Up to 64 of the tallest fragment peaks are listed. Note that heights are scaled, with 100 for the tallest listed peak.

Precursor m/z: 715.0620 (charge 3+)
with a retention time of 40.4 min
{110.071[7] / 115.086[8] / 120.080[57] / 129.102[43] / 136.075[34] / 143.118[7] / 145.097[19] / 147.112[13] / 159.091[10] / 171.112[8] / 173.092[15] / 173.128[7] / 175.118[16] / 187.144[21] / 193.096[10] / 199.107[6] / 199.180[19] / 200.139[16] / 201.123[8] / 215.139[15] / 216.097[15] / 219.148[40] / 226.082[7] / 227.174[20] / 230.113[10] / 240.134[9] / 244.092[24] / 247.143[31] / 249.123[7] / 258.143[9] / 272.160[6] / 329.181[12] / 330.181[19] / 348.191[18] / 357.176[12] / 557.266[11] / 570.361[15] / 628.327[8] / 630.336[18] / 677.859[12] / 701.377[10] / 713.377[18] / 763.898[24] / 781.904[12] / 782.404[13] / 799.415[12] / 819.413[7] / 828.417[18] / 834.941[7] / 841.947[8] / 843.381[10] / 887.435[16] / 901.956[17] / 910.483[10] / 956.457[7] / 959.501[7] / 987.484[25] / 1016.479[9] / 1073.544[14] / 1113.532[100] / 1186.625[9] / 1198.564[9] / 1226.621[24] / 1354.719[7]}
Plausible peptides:
1. VFTIGTVAKLPEGEAPC[+57.0215]VVR, probability 90%
Mods: carbamidomethylation on C17; Monoisotopic mass: 2142.1507 Da; Precursor mass error: +6.3 ppm; Matched intensity: 52%; Precursor neutral mass: 2142.164 Da
Peak annotations:
  120.080 imm F
  143.118 IG-CO internal
  171.112 IG internal
  173.128 TV-CO internal
  175.118 y1
  187.144 TI-CO internal
  200.139 AK internal
  201.123 TV internal
  215.139 TI internal
  219.148 a2
  240.134 GTV-H2O internal
  247.143 b2
  249.123 FT internal
  258.143 GTV internal
  272.160 TIG internal
  329.181 GTVA internal
  330.181 b3-H2O
  348.191 b3
  557.266 y10++
  630.336 y5
  677.859 y12++
  701.377 y6
  713.377 y13++
  841.947 y16++
  887.435 y8
  1016.479 y9
  1113.532 y10
  1226.621 y11
  1354.719 y12

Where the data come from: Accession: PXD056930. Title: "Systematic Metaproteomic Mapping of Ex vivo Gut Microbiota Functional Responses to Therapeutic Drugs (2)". The digest was prepared with trypsin. The measurements used Orbitrap Exploris 480 as the mass spectrometer and HCD for fragmentation.